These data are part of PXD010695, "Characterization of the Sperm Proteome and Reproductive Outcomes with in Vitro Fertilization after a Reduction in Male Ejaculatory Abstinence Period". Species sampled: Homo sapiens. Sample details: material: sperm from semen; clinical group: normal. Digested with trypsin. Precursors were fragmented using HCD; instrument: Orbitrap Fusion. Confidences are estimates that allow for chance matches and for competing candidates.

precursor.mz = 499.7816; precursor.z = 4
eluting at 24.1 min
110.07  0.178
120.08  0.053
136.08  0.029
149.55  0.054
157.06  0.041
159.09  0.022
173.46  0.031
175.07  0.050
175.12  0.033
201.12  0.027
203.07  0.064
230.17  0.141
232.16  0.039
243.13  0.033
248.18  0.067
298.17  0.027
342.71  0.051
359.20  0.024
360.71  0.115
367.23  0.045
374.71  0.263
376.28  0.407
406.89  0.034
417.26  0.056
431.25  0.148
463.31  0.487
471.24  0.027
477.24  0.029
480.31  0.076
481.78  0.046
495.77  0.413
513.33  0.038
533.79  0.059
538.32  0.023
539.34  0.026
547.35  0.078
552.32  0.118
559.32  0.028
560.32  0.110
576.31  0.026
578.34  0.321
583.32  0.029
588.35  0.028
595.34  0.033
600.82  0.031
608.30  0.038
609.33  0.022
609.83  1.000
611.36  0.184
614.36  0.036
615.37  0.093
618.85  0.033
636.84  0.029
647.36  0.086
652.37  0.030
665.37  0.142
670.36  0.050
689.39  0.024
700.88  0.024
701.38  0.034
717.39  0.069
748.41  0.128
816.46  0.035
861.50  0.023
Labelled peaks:
y1 +K(+229.16): 376.28
y2 +S: 463.31
y2^2: 232.16
y3 +D: 578.34
y4 +S: 665.37
b1 +(+229.16)-H: 367.23
b2 +L: 480.31
b3 +M: 611.36
b4 +H: 748.41
b4^2: 374.71
b5 +L: 861.50
b5^2: 431.25
b6^2 +E: 495.77
b7^2 +L: 552.32
b8^2 +D: 609.83
b8^3: 406.89
y3-18: 560.32
y4-18: 647.36
b8-18^2: 600.82
b10-18^2: 700.88
internal SD-28: 175.07
internal IS: 201.12
internal SD: 203.07
internal LE: 243.13
internal LELD: 471.24
imm H: 110.07
tag ion: 230.17
Likeliest peptide: (+229.16)-HLMHLELDISDSK(+229.16)
P(correct): 90%
PTMs: a TMT 6/10/11-plex tag on the N-terminus and a TMT 6/10/11-plex tag on K13; Formula: C82[13C]8H148N20[15N]2O26S; Calculated monoisotopic mass: 1995.0865 Da; Precursor mass error: +5.4 ppm; Share of listed intensity explained: 75%; Cleavages seen: 12 of 12; Taxon: Homo sapiens; Neutral mass: 1995.097 Da; Residues the ladder does not order: none